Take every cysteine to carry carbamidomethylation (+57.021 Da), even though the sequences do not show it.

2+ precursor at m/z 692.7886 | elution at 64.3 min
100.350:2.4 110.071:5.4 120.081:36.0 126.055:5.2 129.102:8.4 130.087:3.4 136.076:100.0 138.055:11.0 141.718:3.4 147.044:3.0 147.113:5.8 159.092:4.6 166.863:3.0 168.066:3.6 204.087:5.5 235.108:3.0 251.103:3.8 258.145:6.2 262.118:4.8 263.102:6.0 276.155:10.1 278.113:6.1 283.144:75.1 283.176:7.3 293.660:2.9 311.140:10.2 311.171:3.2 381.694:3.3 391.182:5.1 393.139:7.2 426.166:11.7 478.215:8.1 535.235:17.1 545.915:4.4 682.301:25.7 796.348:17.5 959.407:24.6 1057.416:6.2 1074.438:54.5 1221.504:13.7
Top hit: YFDYNFGSDEK (99%)
Modified residues: none; Calculated mass: 1383.5619 Da; Mass error: +0.5 ppm; Explained intensity: 87%; Cleavages seen: 10 of 10; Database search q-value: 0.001; Taxon: Apis mellifera; Observed mass: 1383.563 Da; Residues whose order the peaks leave open: none
Explained peaks: imm(F) = 120.08; y1-H2O = 129.10; y1-NH3 = 130.09; imm(Y) = 136.08; y1 = 147.11; internal FD-CO = 235.11; y2-H2O = 258.15; internal NF = 262.12; internal FD = 263.10; y2 = 276.16; internal YN = 278.11; a2 = 283.14; b2 = 311.14; y3 = 391.18; internal DYN = 393.14; b3 = 426.17; y4 = 478.22; y5 = 535.24; y6 = 682.30; y7 = 796.35; y8 = 959.41; y9-NH3 = 1057.42; y9 = 1074.44; y10 = 1221.50

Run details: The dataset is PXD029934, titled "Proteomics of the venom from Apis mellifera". Taxon: Apis mellifera. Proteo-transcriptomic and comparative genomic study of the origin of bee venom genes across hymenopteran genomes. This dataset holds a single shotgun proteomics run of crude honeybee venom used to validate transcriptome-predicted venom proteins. Proteins were cut into peptides with trypsin. Run on Q Exactive HF-X.